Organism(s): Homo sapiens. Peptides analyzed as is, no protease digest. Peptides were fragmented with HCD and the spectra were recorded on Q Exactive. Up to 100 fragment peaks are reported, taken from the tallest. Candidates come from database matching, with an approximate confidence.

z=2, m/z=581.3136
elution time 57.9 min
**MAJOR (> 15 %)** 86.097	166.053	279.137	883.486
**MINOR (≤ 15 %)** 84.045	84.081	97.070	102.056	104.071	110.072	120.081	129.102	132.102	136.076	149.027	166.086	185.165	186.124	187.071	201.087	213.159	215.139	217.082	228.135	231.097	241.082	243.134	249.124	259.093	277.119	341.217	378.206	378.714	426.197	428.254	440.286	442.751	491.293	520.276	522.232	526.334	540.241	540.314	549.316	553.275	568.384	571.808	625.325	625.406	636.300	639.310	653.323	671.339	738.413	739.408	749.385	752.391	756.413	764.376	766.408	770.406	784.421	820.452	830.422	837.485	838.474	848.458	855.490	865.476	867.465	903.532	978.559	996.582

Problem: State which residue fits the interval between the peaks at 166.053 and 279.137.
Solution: Here the gap is 113.084, a match for leucine or isoleucine (L/I) with its residue mass of 113.084.

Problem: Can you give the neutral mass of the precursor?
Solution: 1160.613 Da, which is the difference m/z − 1.00728 multiplied by 2.

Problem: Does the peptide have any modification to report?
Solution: Yes. Mods: oxidation on M10.

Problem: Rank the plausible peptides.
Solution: EEGKNIIVIM(ox)
Assignment confidence: 0.99
Not ruled out: none

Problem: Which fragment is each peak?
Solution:
y1	166.053
y2	279.137
y3	378.206
y4	491.293
y8	903.532
b2	259.093
b6	671.339
b7	784.421
b8	883.486
b9	996.582
y2-CH4SO	215.139
b2-H2O	241.082
b4-H2O	426.197
b5-H2O	540.241
b6-H2O	653.323
b7-H2O	766.408
b8-H2O	865.476
b9-H2O	978.559
a1	102.056
a2	231.097
a8	855.490
p-CH4SO(2+)	549.316
internal IV-CO	185.165
internal GK	186.124
internal EG	187.071
internal IV	213.159
internal NI	228.135
internal NII	341.217
internal NIIV	440.286
immonium E-H2O	84.045
immonium K-NH3	84.081
immonium L/I	86.097